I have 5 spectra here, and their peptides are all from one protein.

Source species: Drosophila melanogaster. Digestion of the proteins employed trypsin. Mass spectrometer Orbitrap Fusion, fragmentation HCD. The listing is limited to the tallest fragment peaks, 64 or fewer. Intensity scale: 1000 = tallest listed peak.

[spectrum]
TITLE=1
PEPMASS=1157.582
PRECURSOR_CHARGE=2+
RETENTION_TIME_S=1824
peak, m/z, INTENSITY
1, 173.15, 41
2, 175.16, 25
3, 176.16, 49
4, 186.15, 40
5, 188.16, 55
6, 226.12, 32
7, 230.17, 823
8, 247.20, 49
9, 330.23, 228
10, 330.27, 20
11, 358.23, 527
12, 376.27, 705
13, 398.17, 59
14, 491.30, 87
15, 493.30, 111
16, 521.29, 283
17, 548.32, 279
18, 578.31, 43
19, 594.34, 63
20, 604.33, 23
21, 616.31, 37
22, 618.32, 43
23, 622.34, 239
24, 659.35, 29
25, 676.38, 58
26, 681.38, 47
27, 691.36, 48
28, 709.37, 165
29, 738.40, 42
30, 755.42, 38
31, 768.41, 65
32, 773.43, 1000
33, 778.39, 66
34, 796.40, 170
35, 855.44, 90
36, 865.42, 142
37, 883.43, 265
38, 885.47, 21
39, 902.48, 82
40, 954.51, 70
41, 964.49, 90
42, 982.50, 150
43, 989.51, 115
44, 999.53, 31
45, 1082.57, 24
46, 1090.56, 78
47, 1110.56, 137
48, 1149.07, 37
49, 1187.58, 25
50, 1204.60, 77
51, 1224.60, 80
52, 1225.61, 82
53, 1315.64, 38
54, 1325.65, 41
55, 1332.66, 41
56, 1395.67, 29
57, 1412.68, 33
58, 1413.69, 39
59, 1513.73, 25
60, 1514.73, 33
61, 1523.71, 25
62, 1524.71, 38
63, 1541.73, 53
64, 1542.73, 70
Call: (+229.16)-QYTSSSVQNTSEPQGDK(+229.16) (0.99)
Ion assignments: y1 +K(+229.16) 376.27 | y2 +D 491.30 | y3 +G 548.32 | y4 +Q 676.38 | y5 +P 773.43 | y6 +E 902.48 | y7 +S 989.51 | y8 +T 1090.56 | y9 +N 1204.60 | y10 +Q 1332.66 | b1 +(+229.16)-Q 358.23 | b2 +Y 521.29 | b3 +T 622.34 | b4 +S 709.37 | b5 +S 796.40 | b6 +S 883.43 | b7 +V 982.50 | b8 +Q 1110.56 | b9 +N 1224.60 | b10 +T 1325.65 | b11 +S 1412.68 | b12 +E 1541.73 | y4-17 659.35 | y5-18 755.42 | y9-17 1187.58 | y10-17 1315.64 | b3-18 604.33 | b4-18 691.36 | b5-18 778.39 | b6-18 865.42 | b7-18 964.49 | b12-18 1523.71 | a1 330.23 | a2 493.30 | a3 594.34 | a4 681.38 | a5 768.41 | a6 855.44 | a7 954.51 | a8 1082.57 | a12 1513.73 | prec-17^2+ 1149.07 | internal PQ 226.12 | internal PQGD 398.17 | cleaved tag 230.17 | b9 M+1 1225.61 | b11 M+1 1413.69 | a12 M+1 1514.73 | b12-18 M+1 1524.71 | b12 M+1 1542.73

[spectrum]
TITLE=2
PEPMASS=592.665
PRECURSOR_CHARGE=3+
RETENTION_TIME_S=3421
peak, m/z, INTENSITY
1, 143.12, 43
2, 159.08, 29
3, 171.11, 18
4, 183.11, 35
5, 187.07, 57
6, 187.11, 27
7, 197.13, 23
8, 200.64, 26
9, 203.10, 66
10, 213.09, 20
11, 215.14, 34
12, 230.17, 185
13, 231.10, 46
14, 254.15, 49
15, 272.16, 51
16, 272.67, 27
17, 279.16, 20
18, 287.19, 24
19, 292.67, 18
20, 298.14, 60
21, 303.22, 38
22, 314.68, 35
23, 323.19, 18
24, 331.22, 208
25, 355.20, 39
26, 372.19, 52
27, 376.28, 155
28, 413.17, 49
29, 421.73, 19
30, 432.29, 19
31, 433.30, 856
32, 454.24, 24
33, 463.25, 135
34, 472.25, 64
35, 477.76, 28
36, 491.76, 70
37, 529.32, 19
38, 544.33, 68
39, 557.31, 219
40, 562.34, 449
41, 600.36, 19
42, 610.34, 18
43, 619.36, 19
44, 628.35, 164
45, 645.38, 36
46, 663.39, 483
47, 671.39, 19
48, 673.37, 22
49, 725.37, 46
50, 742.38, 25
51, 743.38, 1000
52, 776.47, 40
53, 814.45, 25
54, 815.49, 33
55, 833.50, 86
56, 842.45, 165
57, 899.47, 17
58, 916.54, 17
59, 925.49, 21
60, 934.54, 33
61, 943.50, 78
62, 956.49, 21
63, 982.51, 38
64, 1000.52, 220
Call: (+229.16)-TPEADVTGLTEGK(+229.16) (0.99)
Ion assignments: y1 +K(+229.16) 376.28 | y2 +G 433.30 | y3 +E 562.34 | y4 +T 663.39 | y5 +L 776.47 | y6 +G 833.50 | y7 +T 934.54 | y10^2+ +ADV 610.34 | b1 +(+229.16)-T 331.22 | b3 +PE 557.31 | b4 +A 628.35 | b5 +D 743.38 | b6 +V 842.45 | b7 +T 943.50 | b8 +G 1000.52 | y3-18 544.33 | y3-18^2+ 272.67 | y4-18 645.38 | y4-18^2+ 323.19 | y6-18 815.49 | y7-18 916.54 | b5-18 725.37 | b7-18 925.49 | b8-18 982.51 | a1 303.22 | a3 529.32 | a4 600.36 | a6 814.45 | internal GL-28 143.12 | internal TG 159.08 | internal GL 171.11 | internal AD 187.07 | internal LT-18 197.13 | internal TE-28 203.10 | internal TE-18 213.09 | internal LT 215.14 | internal TE 231.10 | internal TGL-18 254.15 | internal TGL 272.16 | internal PEA 298.14 | internal PEAD 413.17 | cleaved tag 230.17

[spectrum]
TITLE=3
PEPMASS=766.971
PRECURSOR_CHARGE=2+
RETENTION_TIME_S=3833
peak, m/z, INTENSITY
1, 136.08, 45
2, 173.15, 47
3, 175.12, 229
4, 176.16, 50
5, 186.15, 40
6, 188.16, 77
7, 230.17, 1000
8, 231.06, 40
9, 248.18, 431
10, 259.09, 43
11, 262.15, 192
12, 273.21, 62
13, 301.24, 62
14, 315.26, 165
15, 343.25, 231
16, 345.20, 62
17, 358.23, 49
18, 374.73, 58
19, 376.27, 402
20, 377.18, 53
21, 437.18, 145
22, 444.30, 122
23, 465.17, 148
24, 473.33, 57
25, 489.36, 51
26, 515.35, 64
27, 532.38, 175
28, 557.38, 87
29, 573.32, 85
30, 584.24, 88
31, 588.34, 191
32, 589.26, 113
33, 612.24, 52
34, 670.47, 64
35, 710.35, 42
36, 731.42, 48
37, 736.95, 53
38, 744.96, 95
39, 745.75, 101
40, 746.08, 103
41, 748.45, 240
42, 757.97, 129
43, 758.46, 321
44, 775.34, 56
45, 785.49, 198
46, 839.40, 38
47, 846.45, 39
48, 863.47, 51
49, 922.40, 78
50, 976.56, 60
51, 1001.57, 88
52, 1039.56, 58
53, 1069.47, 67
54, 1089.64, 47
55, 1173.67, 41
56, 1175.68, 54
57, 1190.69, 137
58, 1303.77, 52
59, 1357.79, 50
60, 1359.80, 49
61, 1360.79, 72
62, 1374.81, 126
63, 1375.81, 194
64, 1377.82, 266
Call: (+229.16)-LTLLDTDRK(+229.16) (0.99)
Ion assignments: y1 +K(+229.16) 376.27 | y2 +R 532.38 | y4 +TD 748.45 | y4^2+ 374.73 | y5 +D 863.47 | y6 +L 976.56 | y7 +L 1089.64 | y8 +T 1190.69 | b1 +(+229.16)-L 343.25 | b2 +T 444.30 | b3 +L 557.38 | b4 +L 670.47 | b5 +D 785.49 | b7 +TD 1001.57 | y2-17 515.35 | y4-17 731.42 | y5-17 846.45 | y8-17 1173.67 | a1 315.26 | prec-18^2+ 757.97 | prec-17^2+ 758.46 | cleaved tag 230.17

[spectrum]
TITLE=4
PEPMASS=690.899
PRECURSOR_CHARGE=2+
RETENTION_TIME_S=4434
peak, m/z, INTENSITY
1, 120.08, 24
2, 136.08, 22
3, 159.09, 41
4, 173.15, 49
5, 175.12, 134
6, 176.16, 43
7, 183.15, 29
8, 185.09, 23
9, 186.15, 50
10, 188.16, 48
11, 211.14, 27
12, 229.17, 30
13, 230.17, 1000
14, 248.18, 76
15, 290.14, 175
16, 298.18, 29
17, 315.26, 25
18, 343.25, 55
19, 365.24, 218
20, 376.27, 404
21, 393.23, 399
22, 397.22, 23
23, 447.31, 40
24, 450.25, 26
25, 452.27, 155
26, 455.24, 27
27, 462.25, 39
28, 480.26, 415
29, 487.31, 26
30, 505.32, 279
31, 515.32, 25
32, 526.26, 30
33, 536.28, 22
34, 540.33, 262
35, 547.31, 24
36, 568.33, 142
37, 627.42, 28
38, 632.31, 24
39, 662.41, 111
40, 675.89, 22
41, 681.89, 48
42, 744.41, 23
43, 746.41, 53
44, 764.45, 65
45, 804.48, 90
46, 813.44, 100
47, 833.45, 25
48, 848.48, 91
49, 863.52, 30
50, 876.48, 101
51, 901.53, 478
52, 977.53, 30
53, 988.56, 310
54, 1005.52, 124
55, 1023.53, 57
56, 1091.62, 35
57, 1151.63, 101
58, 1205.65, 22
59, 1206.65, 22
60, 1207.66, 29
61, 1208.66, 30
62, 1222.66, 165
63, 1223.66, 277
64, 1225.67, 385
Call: (+229.16)-YSPLWEK(+229.16) (0.95)
Ion assignments: y1 +K(+229.16) 376.27 | y2 +E 505.32 | y4 +LW 804.48 | y5 +P 901.53 | y6 +S 988.56 | b1 +(+229.16)-Y 393.23 | b2 +S 480.26 | b5 +PLW 876.48 | b6 +E 1005.52 | y2-18 487.31 | b2-18 462.25 | a1 365.24 | a2 452.27 | a5 848.48 | a6 977.53 | prec-18^2+ 681.89 | internal PL-28 183.15 | internal SP 185.09 | internal PL 211.14 | internal SPL 298.18 | internal PLW 397.22 | internal PLWE 526.26 | Imm-Y 136.08 | Imm-W 159.09 | cleaved tag 230.17

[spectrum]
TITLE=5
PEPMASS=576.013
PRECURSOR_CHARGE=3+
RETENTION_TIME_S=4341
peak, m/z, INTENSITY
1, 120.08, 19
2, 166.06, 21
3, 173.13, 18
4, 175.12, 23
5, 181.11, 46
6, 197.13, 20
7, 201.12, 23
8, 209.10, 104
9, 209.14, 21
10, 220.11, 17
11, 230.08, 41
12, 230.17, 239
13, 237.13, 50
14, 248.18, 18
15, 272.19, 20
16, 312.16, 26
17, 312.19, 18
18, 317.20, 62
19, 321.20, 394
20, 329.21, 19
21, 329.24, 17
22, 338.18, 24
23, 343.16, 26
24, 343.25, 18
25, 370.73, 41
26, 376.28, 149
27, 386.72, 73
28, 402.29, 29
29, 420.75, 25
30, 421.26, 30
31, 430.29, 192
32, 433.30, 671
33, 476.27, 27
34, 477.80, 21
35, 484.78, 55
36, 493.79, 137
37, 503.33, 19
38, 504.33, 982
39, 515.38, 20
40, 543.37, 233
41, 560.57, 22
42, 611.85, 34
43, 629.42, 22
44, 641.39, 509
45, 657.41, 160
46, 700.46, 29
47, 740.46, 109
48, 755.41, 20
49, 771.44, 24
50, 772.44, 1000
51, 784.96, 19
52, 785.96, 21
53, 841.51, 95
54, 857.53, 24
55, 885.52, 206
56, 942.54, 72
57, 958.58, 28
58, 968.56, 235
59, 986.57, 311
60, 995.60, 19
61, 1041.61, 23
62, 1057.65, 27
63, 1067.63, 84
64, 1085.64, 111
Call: (+229.16)-SLLNDITVHAGK(+229.16) (0.99)
Ion assignments: y1 +K(+229.16) 376.28 | y2 +G 433.30 | y3 +A 504.33 | y4 +H 641.39 | y4^2+ 321.20 | y5 +V 740.46 | y5^2+ 370.73 | y6 +T 841.51 | y6^2+ 421.26 | y7^2+ +I 477.80 | b1 +(+229.16)-S 317.20 | b2 +L 430.29 | b3 +L 543.37 | b4 +N 657.41 | b5 +D 772.44 | b6 +I 885.52 | b7 +T 986.57 | b8 +V 1085.64 | b9^2+ +H 611.85 | b5-17 755.41 | b7-18 968.56 | b8-18 1067.63 | a2 402.29 | a3 515.38 | a4 629.42 | a6 857.53 | a7 958.58 | a8 1057.65 | internal TV-28 173.13 | internal HA-28 181.11 | internal TV 201.12 | internal HA 209.10 | internal VH-28 209.14 | internal ND 230.08 | internal VH 237.13 | internal TVH 338.18 | internal LND 343.16 | cleaved tag 230.17

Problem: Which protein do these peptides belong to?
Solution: Bent, isoform F (bt, D1YSG0).